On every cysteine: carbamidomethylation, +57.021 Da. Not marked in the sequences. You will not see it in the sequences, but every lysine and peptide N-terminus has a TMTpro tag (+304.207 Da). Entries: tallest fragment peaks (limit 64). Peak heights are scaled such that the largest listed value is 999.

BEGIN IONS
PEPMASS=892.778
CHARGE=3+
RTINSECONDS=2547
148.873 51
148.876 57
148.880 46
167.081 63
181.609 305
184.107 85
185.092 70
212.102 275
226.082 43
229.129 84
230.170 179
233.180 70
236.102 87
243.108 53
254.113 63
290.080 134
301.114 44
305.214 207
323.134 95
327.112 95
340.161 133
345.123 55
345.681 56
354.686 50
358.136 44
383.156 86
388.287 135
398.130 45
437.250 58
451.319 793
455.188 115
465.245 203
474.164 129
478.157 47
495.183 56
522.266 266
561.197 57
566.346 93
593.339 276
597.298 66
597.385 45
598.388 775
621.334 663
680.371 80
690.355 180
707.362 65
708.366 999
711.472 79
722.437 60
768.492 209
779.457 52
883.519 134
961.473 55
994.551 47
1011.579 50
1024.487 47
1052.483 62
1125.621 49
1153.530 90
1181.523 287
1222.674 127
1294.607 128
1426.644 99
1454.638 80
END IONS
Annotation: 451.319 y1 +K, 598.388 y2 +F, 711.472 y3 +I, 768.492 y4 +G, 883.519 y5 +D, 1011.579 y6 +Q, 1125.621 y7 +N, 1222.674 y8 +P, 465.245 b1 +C, 522.266 b2 +G, 621.334 b3 +V, 708.366 b4 +S, 1052.483 b7 +PSC, 1181.523 b8 +E, 1294.607 b9 +L, 1454.638 b10 +C, 994.551 y6-NH3, 690.355 b4-H2O, 437.250 a1, 593.339 a3, 680.371 a4, 1024.487 a7, 1153.530 a8, 1426.644 a10, 167.081 SP-H2O internal, 184.107 PN-CO internal, 185.092 SP internal, 212.102 PN internal, 243.108 NQ internal, 290.080 CE internal, 301.114 QDG internal, 327.112 PSC-H2O internal, 340.161 PNQ internal, 345.123 PSC internal, 358.136 NQD internal, 455.188 PNQD internal, 474.164 PSCE internal, 305.214 whole tag
Peptide call: CGVSPSCELCPNQDGIFK
Probability: 0.99
PTMs: only the fixed ones
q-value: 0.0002
Precursor neutral mass: 2675.312 Da
Residues the ladder does not order: P5-C7

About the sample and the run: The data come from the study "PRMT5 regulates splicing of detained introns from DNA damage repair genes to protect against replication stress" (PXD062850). Organism: Homo sapiens. Sample conditions: material: Merkel cell carcinoma cells. Protease for the digest: trypsin. Run on Orbitrap Eclipse, fragmented with HCD.